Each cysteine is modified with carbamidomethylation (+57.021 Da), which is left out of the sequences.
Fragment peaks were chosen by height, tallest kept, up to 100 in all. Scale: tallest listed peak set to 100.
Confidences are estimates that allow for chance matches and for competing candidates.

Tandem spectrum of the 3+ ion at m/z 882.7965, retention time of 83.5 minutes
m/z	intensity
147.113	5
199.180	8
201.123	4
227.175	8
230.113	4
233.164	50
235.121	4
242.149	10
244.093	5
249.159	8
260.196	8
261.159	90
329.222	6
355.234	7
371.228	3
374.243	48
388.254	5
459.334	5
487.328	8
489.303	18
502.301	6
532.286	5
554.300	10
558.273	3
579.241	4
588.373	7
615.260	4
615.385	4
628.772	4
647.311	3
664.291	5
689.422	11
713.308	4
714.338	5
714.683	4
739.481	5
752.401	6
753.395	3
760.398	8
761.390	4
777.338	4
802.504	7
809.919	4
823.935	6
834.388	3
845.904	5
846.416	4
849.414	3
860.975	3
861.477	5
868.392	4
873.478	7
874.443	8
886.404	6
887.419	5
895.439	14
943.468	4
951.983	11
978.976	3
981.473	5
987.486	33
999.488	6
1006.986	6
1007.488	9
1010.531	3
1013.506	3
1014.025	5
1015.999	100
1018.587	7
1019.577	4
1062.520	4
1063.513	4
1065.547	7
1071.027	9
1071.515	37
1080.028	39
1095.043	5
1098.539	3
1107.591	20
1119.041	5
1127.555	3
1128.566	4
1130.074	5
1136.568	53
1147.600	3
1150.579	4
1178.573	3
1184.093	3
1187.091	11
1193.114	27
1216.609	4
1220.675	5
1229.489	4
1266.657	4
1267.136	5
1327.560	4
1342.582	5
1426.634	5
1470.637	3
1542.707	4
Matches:
* LFILQGPEEDREAESELTVTQLK as its M+1 isotope - 90%
Cleavages seen: 17 of 22 | Species: Homo sapiens | Measured neutral mass: 2645.368 Da (M+1 peak)
Annotation:
1015.999 y18²⁺
261.159 b2
1136.568 y20²⁺
233.164 a2
374.243 b3
1080.028 y19²⁺
1071.515 y19-NH3²⁺
987.486 y17²⁺
1193.114 y21²⁺
489.303 y4
689.422 y6
242.149 int(LQ)
1071.027 y19-H2O²⁺
1007.488 y18-NH3²⁺
874.443 y15²⁺
260.196 y2
487.328 b4
199.180 int(IL-CO)
227.175 int(IL)
355.234 int(ILQ)
1018.587 y9
588.373 y5
802.504 y7
502.301 int(FILQ)
1006.986 y18-H2O²⁺
752.401 y13²⁺
147.113 y1
388.254 y3
459.334 a4
809.919 y14²⁺
615.385 b5
230.113 int(TQ)
201.123 int(TV)
1266.657 y22²⁺
371.228 y3-NH3
1127.555 y20-H2O²⁺
978.976 b17²⁺
1184.093 y21-H2O²⁺
1010.531 b9-NH3
849.414 b15-NH3²⁺

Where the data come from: Sample species: Homo sapiens. Sample details: strain: NB4; material: cells; medium: RPMI-1640; method: label-free nanoLC-MS/MS, Q Exactive, Top10 HCD. Enzyme: trypsin. Fragmentation used: HCD.